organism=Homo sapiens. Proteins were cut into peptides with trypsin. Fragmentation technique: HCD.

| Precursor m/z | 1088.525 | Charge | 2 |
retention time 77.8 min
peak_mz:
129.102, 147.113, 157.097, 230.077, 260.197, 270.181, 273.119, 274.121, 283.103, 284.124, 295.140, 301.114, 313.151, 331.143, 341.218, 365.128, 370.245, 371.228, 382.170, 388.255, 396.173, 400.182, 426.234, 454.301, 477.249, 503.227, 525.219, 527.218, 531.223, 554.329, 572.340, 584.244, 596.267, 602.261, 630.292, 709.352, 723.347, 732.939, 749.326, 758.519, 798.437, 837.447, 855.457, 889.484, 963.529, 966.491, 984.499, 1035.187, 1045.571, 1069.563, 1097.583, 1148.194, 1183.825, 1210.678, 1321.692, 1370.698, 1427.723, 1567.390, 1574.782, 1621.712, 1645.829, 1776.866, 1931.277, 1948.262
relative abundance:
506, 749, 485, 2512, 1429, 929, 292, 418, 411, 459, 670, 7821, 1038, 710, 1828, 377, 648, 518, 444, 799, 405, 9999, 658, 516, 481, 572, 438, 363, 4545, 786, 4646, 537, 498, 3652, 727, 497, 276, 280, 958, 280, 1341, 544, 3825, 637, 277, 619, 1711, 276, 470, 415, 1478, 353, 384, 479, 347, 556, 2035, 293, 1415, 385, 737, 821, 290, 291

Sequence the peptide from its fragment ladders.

Given a precursor m/z of 1088.525 and a charge of 2+, the neutral mass equals 2175.035 Da.

y ladder, starting at 19.018 for water plus a proton, read from the C-terminus:
y1 147.113: +128.095 = K
y2 260.197: +113.084 = L/I
y3 388.255: +128.058 = Q
y5 572.340: +184.085 = maybe P + S; order not shown
y7 798.437: +226.097 = maybe E + P; order not shown
y8 855.457: +57.020 = G
y9 984.499: +129.042 = E
y10 1097.583: +113.084 = L/I
y11 1210.678: +113.095 = L/I
y12 1370.698: +160.020 = C(+57.02)
y13 1427.723: +57.025 = G
y14 1574.782: +147.059 = F
y15 1645.829: +71.047 = A
y16 1776.866: +131.037 = M
Remaining mass between the last y ion and MH+: 399.18 = a gap, not read here

b fragments, read from the N-terminus, starting with one proton (1.007):
b2 230.077: +229.070 = maybe D + N; order not shown
b3 301.114: +71.037 = A
b4 400.182: +99.068 = V
b5 531.223: +131.041 = M
b6 602.261: +71.038 = A
b7 749.326: +147.065 = F

That gives [229.070]AVMAFGC[+57.0215]LLEG[226.097][184.085]QLK; these steps do not settle the rest. L stands for leucine or isoleucine, which have the same mass.

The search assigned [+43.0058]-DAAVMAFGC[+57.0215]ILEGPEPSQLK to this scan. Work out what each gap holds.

The gap of 229.070 is [+43.0058]-DA, calculated 229.070.
The gap of 226.097 is PE, calculated 226.095.
The gap of 184.085 is PS, calculated 184.085.
Total: 2175.034 Da calculated, 2175.035 Da from the precursor.

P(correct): 99%
Explained peaks:
y1-H2O	129.102
y1	147.113
b2	230.077
y2	260.197
a3	273.119
int. C[+57.0215]I	274.121
b3-H2O	283.103
int. EGP	284.124
int. PSQ-H2O	295.140
b3	301.114
int. PSQ	313.151
int. GC[+57.0215]I	331.143
int. FGC[+57.0215]	365.128
y3-H2O	370.245
y3-NH3	371.228
b4-H2O	382.170
y3	388.255
b4	400.182
int. PSQL	426.234
a5	503.227
b5	531.223
y5-H2O	554.329
y5	572.340
b6-H2O	584.244
b6	602.261
b7	749.326
y7	798.437
y8-H2O	837.447
y8	855.457
y9-H2O	966.491
y9	984.499
y10	1097.583
y11	1210.678
y12	1370.698
y13	1427.723
y14	1574.782
y15	1645.829
y16	1776.866